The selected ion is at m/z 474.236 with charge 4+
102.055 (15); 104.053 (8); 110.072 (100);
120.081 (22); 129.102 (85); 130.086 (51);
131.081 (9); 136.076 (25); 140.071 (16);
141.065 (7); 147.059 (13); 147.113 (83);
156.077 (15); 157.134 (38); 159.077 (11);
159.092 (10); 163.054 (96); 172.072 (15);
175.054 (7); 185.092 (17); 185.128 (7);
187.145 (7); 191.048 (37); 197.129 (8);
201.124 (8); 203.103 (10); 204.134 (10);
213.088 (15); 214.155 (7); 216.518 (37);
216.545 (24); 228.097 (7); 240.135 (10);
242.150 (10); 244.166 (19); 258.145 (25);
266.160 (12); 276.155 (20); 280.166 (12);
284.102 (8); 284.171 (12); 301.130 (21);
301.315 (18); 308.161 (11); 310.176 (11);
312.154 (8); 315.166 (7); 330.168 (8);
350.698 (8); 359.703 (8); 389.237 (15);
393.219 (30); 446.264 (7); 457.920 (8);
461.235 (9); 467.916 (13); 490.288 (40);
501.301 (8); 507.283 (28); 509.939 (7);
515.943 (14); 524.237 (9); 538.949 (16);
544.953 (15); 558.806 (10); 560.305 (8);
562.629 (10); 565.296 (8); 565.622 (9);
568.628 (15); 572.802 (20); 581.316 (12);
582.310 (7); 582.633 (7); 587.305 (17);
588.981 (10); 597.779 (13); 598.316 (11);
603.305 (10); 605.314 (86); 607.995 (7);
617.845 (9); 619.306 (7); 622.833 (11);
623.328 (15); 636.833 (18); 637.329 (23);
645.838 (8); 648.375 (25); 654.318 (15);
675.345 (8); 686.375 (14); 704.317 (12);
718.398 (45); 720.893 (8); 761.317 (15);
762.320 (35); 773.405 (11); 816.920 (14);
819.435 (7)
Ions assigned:
147.11  y1 +K
284.17  y2 +H
617.85  y10^2
686.38  y11^2 +H
457.92  y11^3
773.41  y13^2 +SS
515.94  y13^3
816.92  y14^2 +S
544.95  y14^3
568.63  y15^3 +A
191.05  b2 +SC
129.10  y1-H2O
130.09  y1-NH3
266.16  y2-H2O
720.89  y12-H2O^2
163.05  a2
102.06  imm. E
110.07  imm. H
Interpretation: SCASSSHENRPLDLLHK (0.90)
Modifications: none; Theoretical neutral mass: 1892.9163 Da; Intensity explained: 33%; Cleavages seen: 7 of 16; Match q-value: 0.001; Protein match: E3 ubiquitin-protein ligase HUWE1 (Huwe1, Q7TMY8); Protein positions: 3258-3274; Protein's organism: Mus musculus; Observed mass: 1892.915 Da; Stretches of unproven order: S1-C2, E8-L15

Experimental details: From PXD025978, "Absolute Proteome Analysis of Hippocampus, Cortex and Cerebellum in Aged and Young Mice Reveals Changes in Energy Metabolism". The biological material was derived from Mus musculus. Experimental condition: strain: C57BL/10J; extract: SDS lysate, MED FASP LysC and trypsin digest. For digestion, trypsin was used. The instrument in this experiment was Q Exactive HF; ions were fragmented by HCD.